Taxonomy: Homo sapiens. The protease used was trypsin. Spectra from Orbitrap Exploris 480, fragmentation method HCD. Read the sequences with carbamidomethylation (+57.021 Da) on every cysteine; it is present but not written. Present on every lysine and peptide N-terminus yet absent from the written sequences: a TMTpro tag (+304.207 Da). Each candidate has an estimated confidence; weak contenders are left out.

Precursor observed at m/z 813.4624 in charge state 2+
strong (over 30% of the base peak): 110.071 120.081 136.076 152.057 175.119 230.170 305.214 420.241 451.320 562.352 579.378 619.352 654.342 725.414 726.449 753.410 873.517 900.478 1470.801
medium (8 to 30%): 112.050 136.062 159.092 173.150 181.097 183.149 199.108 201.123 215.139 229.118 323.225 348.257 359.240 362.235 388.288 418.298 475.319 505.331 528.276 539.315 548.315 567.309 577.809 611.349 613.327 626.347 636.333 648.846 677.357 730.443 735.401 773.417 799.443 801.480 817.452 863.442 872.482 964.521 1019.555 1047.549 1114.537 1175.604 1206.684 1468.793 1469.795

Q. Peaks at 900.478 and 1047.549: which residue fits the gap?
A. A residue mass of 147.068, that of phenylalanine (F), matches the observed gap of 147.071.

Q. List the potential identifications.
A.
1) DFSVFFQK [0.99]

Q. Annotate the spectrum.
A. 451.320 is y1; 579.378 is y2; 726.449 is y3; 873.517 is y4; 1206.684 is y7; 420.241 is b1; 567.309 is b2; 654.342 is b3; 753.410 is b4; 900.478 is b5; 1047.549 is b6; 1175.604 is b7; 562.352 is y2-NH3; 636.333 is b3-H2O; 735.401 is b4-H2O; 539.315 is a2; 626.347 is a3; 725.414 is a4; 872.482 is a5; 1019.555 is a6; 120.081 is immonium F; 305.214 is intact tag

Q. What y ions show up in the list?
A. y1, y2, y3, y4 and y7.

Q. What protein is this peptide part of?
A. Mitochondrial proton/calcium exchanger protein (LETM1, O95202), residues 285 to 292.

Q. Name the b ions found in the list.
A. b1, b2, b3, b4, b5, b6 and b7.